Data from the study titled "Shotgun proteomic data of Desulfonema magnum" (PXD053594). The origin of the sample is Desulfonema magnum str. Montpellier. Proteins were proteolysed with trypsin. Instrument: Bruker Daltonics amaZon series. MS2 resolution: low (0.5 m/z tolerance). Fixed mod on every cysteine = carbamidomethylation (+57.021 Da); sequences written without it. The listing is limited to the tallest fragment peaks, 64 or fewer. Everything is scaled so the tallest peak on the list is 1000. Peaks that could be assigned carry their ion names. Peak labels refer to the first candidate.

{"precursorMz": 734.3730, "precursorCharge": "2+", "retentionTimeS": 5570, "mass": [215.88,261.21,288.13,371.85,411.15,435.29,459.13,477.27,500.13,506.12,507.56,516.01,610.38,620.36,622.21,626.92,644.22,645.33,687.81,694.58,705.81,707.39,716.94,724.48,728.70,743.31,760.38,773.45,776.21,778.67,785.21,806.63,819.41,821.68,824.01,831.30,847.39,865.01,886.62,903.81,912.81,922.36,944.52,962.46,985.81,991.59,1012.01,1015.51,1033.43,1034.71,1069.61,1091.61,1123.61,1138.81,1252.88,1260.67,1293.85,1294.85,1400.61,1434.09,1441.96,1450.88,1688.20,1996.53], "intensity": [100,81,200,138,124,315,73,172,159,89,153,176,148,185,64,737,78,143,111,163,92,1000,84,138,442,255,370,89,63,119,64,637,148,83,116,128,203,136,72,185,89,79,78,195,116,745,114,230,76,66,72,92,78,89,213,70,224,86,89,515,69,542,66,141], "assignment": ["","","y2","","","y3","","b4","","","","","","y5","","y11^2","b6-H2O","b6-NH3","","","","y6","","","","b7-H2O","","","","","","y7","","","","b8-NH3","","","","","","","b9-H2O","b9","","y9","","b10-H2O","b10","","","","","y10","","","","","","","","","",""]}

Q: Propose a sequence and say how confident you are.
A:
- SQNFGQVSNAFIR | confident, 99%

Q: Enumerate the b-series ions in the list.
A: b4, b9 and b10.

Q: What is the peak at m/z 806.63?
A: m/z 806.63 corresponds to y7, i.e. the last 7 residues (VSNAFIR), charge 1+.

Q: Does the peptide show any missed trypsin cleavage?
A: Missed cleavages: none.

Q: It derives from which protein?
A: TerD domain-containing protein (dnm_090450, A0A975GTG2), residues 119 to 131.